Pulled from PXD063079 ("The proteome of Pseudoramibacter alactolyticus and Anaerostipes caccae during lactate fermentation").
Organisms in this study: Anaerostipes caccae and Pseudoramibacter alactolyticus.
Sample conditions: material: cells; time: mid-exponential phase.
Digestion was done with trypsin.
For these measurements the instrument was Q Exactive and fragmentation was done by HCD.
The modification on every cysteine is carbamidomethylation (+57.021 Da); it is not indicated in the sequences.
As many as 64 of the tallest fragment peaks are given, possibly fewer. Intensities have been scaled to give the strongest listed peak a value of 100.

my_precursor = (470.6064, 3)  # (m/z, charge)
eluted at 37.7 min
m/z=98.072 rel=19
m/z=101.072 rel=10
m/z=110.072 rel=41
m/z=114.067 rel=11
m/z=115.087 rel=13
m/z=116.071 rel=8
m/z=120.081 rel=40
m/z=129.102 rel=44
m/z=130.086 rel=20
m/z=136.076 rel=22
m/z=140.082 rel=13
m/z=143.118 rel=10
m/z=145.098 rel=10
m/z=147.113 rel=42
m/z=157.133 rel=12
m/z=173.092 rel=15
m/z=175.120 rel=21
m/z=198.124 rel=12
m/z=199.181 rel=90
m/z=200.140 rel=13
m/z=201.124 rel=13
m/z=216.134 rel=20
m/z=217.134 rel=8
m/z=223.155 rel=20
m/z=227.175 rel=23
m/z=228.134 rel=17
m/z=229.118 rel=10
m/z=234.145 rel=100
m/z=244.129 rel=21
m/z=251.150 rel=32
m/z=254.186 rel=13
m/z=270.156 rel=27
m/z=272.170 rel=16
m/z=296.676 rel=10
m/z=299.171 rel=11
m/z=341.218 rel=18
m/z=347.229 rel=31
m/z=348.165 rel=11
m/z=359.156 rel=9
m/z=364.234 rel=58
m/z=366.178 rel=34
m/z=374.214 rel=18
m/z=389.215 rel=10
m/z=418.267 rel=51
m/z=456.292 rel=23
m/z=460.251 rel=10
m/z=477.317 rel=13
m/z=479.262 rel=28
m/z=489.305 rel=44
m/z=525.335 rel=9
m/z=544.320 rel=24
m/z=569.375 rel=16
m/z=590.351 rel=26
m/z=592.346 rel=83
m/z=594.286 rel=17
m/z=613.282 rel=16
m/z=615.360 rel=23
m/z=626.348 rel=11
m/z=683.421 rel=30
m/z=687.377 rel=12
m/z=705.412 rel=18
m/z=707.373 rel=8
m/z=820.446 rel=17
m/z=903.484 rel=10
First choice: IIHIDIDTAAISK (99%)
Modified residues: none
Elemental formula: C63H108N16O20
Calculated mass: 1408.7926 Da
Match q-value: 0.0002
Protein match: Acetolactate synthase (ilvB, B0M9P0)
Protein positions: 298-310
Precursor neutral mass: 1408.797 Da
Peak identities: 110.07 H immonium, 129.10 y1-H2O, 130.09 y1-NH3, 145.10 internal TA-CO, 147.11 y1, 173.09 internal TA, 199.18 a2, 201.12 y4-NH3++, 216.13 y2-H2O, 223.16 internal IH-CO, 227.18 b2, 229.12 internal ID, 234.15 y2, 244.13 internal TAA, 251.15 internal IH, 296.68 b5++, 347.23 y3, 359.16 internal DTAA, 364.23 b3, 366.18 internal HID, 418.27 y4, 477.32 b4, 479.26 internal IHID, 489.31 y5, 590.35 y6, 592.35 b5